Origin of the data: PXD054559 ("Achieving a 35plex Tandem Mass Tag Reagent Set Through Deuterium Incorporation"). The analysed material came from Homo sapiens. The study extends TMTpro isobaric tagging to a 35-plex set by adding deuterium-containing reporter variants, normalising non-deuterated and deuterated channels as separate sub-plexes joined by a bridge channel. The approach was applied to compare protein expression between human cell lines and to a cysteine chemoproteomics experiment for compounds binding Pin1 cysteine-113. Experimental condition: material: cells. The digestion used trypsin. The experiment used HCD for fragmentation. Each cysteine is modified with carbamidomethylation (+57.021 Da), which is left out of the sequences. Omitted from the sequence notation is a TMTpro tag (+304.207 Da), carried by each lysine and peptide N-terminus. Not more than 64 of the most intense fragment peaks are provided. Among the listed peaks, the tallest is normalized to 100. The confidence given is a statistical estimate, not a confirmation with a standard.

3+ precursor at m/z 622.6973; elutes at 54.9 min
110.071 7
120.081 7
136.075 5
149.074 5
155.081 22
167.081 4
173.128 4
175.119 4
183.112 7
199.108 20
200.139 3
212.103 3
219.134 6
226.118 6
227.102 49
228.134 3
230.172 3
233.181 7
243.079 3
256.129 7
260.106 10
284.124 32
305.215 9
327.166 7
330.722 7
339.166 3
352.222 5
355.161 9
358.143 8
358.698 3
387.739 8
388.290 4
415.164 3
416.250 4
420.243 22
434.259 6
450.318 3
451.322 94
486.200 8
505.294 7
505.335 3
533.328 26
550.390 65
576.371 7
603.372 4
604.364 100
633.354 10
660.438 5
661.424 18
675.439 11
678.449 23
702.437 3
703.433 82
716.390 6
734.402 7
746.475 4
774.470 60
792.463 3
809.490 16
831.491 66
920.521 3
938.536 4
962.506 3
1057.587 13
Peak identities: 451.322: y1 +K; 550.390: y2 +V; 678.449: y3 +Q; 809.490: y4 +M; 938.536: y5 +E; 420.243: b1 +D; 533.328: b2 +L; 604.364: b3 +A; 703.433: b4 +V; 774.470: b5 +A; 831.491: b6 +G; 1057.587: b8 +PE; 660.438: y3-H2O; 661.424: y3-NH3; 792.463: y4-NH3; 920.521: y5-H2O; 505.335: a2; 576.371: a3; 675.439: a4; 746.475: a5; 155.081: internal GP; 199.108: internal PE-CO; 200.139: internal QV-CO; 226.118: internal AGP; 227.102: internal PE; 228.134: internal QV; 260.106: internal MQ; 284.124: internal GPE; 355.161: internal AGPE; 358.143: internal PEM; 415.164: internal GPEM; 486.200: internal PEMQ; 305.215: intact tag
Suggested sequence: DLAVAGPEMQVK, confident
Calculated mass: 1865.0578 Da; Protein match: Major vault protein (MVP, Q14764); Precursor neutral mass: 1865.070 Da